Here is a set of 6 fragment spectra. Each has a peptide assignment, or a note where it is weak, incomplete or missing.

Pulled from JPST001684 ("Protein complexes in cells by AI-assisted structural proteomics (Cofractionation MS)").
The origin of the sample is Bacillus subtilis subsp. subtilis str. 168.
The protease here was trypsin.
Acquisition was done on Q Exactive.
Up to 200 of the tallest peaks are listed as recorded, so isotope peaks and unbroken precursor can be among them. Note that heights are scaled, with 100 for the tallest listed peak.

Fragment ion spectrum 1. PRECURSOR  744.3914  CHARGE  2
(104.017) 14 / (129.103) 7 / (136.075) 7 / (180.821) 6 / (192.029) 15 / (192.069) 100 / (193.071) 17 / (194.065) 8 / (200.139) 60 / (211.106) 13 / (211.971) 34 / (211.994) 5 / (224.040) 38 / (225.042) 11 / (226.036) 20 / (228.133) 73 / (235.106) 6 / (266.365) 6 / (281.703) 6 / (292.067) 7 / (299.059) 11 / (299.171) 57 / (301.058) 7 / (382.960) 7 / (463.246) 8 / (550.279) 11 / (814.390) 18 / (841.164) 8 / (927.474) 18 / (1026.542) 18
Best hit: NLAYVIYTSGTTGK
Probability: 99%
Runners-up: none
Ion assignments:
y1-H2O: 129.103
imm Y: 136.075
a2: 200.139
b2-NH3: 211.106
b2: 228.133
internal AY: 235.106
b3: 299.171
y5: 463.246
y6: 550.279
y8: 814.390
y9: 927.474
y10: 1026.542

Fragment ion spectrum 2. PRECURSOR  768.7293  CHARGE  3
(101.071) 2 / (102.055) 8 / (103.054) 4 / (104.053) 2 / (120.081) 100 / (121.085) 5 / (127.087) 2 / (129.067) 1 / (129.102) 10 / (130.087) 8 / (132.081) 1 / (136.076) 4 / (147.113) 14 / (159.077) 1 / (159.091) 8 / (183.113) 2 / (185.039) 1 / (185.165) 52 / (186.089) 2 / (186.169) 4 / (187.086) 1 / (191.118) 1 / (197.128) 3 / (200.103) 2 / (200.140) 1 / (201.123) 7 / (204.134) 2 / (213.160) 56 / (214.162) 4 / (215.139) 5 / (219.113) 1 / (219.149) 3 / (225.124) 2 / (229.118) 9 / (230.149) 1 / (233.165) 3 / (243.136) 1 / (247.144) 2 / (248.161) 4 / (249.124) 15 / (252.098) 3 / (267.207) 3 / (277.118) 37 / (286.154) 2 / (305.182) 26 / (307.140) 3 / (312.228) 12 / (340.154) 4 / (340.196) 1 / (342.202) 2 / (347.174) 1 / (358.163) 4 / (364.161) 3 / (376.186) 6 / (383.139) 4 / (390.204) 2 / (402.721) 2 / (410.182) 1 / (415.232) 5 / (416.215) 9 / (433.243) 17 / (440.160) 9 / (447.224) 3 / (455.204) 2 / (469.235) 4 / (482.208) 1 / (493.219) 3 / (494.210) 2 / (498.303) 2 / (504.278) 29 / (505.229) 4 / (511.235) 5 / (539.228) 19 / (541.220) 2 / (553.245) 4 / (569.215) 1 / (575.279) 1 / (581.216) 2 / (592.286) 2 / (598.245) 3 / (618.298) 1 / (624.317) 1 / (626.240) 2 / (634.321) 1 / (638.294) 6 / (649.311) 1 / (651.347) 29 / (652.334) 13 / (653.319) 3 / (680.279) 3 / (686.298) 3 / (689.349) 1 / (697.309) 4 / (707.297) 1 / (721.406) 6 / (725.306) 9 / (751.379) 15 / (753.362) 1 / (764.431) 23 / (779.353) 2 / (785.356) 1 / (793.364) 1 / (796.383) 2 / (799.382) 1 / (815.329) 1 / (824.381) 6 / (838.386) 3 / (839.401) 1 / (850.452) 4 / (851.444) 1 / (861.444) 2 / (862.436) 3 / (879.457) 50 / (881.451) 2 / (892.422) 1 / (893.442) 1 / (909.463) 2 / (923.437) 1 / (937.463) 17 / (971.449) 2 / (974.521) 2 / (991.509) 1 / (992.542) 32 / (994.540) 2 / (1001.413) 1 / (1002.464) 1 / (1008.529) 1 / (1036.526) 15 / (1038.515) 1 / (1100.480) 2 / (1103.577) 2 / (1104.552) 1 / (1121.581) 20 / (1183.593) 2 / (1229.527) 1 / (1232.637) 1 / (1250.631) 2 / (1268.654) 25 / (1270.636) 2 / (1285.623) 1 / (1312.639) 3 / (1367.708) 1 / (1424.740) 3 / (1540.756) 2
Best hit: LVVWN[-17.0265]GPMGVFEIDLFAQGTK
Probability: 70%
Runners-up: none
Ion assignments:
imm Q: 101.071
imm E: 102.055
imm M: 104.053
imm F: 120.081
imm F iso1: 121.085
y1-H2O: 129.102
y1-NH3: 130.087
y1: 147.113
internal GT: 159.077
imm W: 159.091
a2: 185.165
internal QG: 186.089
a2 iso1: 186.169
internal FA-CO: 191.118
internal AQ: 200.103
internal ID-CO: 201.123
b2: 213.160
b2 iso1: 214.162
internal EI-CO: 215.139
internal FA: 219.113
internal VF-CO: 219.149
internal EI-H2O: 225.124
internal ID: 229.118
y2-H2O: 230.149
internal EI: 243.136
internal VF: 247.144
y2: 248.161
internal FE-CO: 249.124
internal N[-17.0265]GP: 252.098
internal FE: 277.118
internal VW: 286.154
y3: 305.182
b3: 312.228
internal IDL: 342.202
internal FAQ: 347.174
internal EID: 358.163
internal VFE: 376.186
internal N[-17.0265]GPM: 383.139
internal FEI: 390.204
y4-H2O: 415.232
y4-NH3: 416.215
y4: 433.243
internal DLFA: 447.224
b4: 498.303
y5: 504.278
internal FEID: 505.229
y6-NH3: 634.321
y6: 651.347
y7: 764.431
y8-H2O: 861.444
b8-H2O: 862.436
y8: 879.457
a9: 909.463
b9: 937.463
y9-H2O: 974.521
y9: 992.542
a10: 1008.529
b10: 1036.526
y10-H2O: 1103.577
y10-NH3: 1104.552
y10: 1121.581
b11: 1183.593
y11-H2O: 1250.631
y11: 1268.654
b12: 1312.639
y12: 1367.708
y13: 1424.740
b14: 1540.756

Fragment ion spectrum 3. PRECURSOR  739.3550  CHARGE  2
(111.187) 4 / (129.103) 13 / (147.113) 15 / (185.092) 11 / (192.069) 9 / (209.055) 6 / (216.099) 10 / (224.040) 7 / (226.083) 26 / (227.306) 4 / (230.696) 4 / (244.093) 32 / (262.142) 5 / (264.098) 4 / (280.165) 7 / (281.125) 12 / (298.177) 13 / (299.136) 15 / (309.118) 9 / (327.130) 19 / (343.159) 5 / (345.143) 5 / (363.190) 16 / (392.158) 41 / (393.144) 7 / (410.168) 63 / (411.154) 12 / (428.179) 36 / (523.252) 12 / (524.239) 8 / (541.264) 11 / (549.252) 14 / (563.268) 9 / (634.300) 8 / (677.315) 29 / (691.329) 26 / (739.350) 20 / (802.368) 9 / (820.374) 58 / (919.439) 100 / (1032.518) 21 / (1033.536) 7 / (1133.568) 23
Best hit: ENTTIVEGAGE[+14.0157]TDK
Probability: 70%
Runners-up: ENTTIVE[+14.0157]GAGETDK, probability 15%
Ion assignments for the leading candidate:
y1-H2O: 129.103
y1: 147.113
a2: 216.099
b2-H2O: 226.083
b2: 244.093
y2: 262.142
b3-H2O: 327.130
b3: 345.143
y3: 363.190
b4-H2O: 428.179
b5-H2O: 541.264
y5: 563.268
y6: 634.300
y7: 691.329
y8-H2O: 802.368
y8: 820.374
y9: 919.439
y10: 1032.518
y11: 1133.568

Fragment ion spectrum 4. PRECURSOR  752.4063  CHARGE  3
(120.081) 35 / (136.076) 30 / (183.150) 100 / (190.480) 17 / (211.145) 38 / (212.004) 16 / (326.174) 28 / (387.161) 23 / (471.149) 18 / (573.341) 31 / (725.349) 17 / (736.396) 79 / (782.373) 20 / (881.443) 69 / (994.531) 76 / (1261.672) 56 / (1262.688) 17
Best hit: RDDQPIGVIPIDSIYTPVSR[+14.0157]
Probability: 35%
Runners-up: none
Ion assignments:
imm Y: 136.076
internal PI-CO: 183.150
internal PI: 211.145
b3: 387.161
y5: 573.341
b6: 725.349
y6: 736.396
b7: 782.373
b8: 881.443
b9: 994.531
y11: 1261.672

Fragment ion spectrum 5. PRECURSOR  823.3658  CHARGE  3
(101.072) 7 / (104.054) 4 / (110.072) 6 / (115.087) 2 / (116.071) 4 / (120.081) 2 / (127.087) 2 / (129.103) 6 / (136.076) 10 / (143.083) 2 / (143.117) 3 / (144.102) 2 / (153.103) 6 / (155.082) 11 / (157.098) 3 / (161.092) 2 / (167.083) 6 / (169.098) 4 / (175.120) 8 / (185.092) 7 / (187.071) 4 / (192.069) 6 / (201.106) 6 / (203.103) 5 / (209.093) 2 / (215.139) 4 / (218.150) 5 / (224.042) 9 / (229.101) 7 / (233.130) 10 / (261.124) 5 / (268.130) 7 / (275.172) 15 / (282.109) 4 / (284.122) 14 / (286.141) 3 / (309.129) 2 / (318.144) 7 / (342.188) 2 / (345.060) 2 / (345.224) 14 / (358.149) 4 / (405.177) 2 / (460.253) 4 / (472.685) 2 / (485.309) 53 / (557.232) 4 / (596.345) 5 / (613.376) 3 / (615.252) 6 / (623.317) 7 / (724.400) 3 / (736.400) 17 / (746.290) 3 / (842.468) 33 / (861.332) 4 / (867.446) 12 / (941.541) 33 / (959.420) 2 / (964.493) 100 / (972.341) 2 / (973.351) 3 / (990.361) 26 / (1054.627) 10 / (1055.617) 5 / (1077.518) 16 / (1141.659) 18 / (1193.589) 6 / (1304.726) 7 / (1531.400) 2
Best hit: YGHNE[+14.0157]MDEPSTTQPMLYDAVR
Probability: 85%
Runners-up: none
Ion assignments:
imm Q: 101.072
imm M: 104.054
imm H: 110.072
imm Y: 136.076
y1: 175.120
internal PST-H2O: 268.130
internal PST: 286.141
internal GHN: 309.129
y3: 345.224
b3: 358.149
y4: 460.253
b5: 615.252
y5: 623.317
y6: 736.400
b6: 746.290
b7: 861.332
y7: 867.446
y8: 964.493
b8-H2O: 972.341
b8-NH3: 973.351
b8: 990.361
y10: 1193.589

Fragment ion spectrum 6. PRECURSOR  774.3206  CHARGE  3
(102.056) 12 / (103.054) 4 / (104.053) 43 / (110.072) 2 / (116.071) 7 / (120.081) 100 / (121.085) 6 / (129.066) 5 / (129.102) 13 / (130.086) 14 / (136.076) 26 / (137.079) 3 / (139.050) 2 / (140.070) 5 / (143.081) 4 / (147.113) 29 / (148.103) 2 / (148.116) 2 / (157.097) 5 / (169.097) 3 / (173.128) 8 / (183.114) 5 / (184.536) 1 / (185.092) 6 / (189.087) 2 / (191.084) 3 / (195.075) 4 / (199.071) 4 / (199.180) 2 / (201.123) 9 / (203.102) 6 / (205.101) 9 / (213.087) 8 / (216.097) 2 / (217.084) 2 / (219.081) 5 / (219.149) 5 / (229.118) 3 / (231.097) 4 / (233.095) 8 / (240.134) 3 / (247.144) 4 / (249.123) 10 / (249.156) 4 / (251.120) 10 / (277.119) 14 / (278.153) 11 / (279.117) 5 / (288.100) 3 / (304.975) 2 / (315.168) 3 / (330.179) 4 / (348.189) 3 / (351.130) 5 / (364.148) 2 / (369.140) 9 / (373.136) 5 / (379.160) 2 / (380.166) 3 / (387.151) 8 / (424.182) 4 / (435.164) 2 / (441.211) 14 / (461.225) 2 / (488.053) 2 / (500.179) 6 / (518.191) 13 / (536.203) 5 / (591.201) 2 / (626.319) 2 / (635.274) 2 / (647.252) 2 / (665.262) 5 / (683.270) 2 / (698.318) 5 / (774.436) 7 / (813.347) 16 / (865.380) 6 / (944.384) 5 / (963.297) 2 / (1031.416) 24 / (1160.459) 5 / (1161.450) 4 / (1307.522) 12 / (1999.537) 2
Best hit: ETSSMFVTMFESMDNE[+14.0157]YMK
Probability: 85%
Runners-up: none
Ion assignments:
a1: 102.056
imm M: 104.053
imm F: 120.081
imm F iso1: 121.085
y1-H2O: 129.102
y1-NH3: 130.086
imm Y: 136.076
imm Y iso1: 137.079
y1: 147.113
y1 iso1: 148.116
internal VT-CO: 173.128
internal VT-H2O: 183.114
internal TS: 189.087
internal SM-CO: 191.084
internal VT: 201.123
a2: 203.102
internal TM-CO: 205.101
b2-H2O: 213.087
internal SM: 219.081
internal FV-CO: 219.149
b2: 231.097
internal TM: 233.095
internal FV: 247.144
internal FE-CO: 249.123
internal MF-CO: 251.120
internal FE: 277.119
y2: 278.153
internal MF: 279.117
internal FVT-H2O: 330.179
internal FVT: 348.189
internal FES: 364.148
internal DNE[+14.0157]: 373.136
internal TMF: 380.166
b4-H2O: 387.151
b5-H2O: 518.191
b5: 536.203
b6-H2O: 665.262
b6: 683.270
y5: 698.318
y6: 813.347
b8-H2O: 865.380
y7: 944.384
y8: 1031.416
y9: 1160.459
y10: 1307.522